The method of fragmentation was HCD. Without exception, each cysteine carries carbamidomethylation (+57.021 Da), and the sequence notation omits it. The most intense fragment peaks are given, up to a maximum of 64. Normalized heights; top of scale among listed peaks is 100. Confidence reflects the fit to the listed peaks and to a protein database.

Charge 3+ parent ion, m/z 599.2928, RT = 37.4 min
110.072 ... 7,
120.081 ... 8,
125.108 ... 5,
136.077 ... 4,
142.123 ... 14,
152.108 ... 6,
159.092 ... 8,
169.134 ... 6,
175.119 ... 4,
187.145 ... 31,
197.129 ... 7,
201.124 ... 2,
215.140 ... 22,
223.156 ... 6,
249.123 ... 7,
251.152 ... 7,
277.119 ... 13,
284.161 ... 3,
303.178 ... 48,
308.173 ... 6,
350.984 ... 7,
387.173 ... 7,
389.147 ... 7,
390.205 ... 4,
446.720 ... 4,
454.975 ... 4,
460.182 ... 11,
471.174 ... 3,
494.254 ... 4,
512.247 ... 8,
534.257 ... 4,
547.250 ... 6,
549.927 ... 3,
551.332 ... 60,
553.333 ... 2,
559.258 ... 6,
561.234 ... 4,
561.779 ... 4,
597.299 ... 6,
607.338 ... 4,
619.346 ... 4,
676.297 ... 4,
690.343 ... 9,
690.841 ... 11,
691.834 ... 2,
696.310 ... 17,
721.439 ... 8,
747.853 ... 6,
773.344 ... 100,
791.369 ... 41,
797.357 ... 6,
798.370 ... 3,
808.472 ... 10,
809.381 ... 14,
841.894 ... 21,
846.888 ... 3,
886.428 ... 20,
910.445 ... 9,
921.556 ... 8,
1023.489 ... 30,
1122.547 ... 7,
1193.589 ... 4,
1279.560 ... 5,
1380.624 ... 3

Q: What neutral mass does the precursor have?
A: 1794.857 Da, from (m/z − 1.00728) × 3.

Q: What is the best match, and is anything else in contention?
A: LTSDWAVHIPEEDQR, 99%

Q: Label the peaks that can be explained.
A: imm. H = 110.072; imm. W = 159.092; y1 = 175.119; a2 = 187.145; b2-H2O = 197.129; b2 = 215.140; HI-CO internal = 223.156; HI internal = 251.152; b3-H2O = 284.161; y2 = 303.178; AVH internal = 308.173; y6(2+) = 387.173; SDW internal = 389.147; b8-H2O(2+) = 446.720; SDWA internal = 460.182; PEED internal = 471.174; WAVH internal = 494.254; y8(2+) = 512.247; y4 = 547.250; y9(2+) = 561.779; y10(2+) = 597.299; y5 = 676.297; y11(2+) = 690.343; y11(2+) iso1 = 690.841; y12(2+) = 747.853; y6 = 773.344; y13(2+) = 791.369; y14(2+) = 841.894; y7 = 886.428; b8 = 910.445; y8 = 1023.489; y9 = 1122.547; y10 = 1193.589

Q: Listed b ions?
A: b2 and b8.

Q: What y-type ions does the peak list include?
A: y1, y2, y4, y5, y6, y7, y8, y9, y10, y11, y12, y13 and y14.